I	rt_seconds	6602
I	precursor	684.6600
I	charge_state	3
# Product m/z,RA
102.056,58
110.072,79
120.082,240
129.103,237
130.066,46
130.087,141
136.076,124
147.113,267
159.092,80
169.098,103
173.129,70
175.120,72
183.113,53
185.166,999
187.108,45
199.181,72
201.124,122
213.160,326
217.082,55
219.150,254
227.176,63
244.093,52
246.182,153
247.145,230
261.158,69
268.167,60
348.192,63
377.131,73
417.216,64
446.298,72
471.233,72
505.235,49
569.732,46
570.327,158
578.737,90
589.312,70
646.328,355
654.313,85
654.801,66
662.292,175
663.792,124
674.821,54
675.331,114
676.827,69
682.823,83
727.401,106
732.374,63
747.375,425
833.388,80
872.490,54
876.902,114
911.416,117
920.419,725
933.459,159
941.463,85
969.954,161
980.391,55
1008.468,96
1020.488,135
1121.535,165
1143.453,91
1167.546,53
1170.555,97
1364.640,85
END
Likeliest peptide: IVSSSDVGHDEYSTQ[+0.9840]SLVK, probability 99%
PTMs: deamidation on Q15
Molecular formula: C87H138N22O35
Calculated mass: 2050.9695 Da
Mass error: -5.5 ppm
From protein: Spectrin beta chain, non-erythrocytic 1 (SPTBN1, Q01082)
Position in protein: 766-784
Taxon: Homo sapiens
Neutral mass: 2050.958 Da
Labelled peaks:
* 102.056 = immonium E
* 110.072 = immonium H
* 129.103 = y1-H2O
* 130.087 = y1-NH3
* 136.076 = immonium Y
* 147.113 = y1
* 169.098 = internal VS-H2O
* 173.129 = internal SL-CO
* 183.113 = internal SL-H2O
* 185.166 = a2
* 187.108 = internal VS
* 201.124 = internal SL
* 213.160 = b2
* 217.082 = internal Q[+0.9840]S
* 246.182 = y2
* 377.131 = internal SSSD
* 446.298 = y4
* 654.313 = y11++
* 682.823 = y12++
* 833.388 = y15++
* 876.902 = y16++
* 911.416 = y17-H2O++
* 920.419 = y17++
* 969.954 = y18++
* 1170.555 = y10
* 1364.640 = y12

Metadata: The sample under study is from Homo sapiens. Fragment ions were generated by HCD.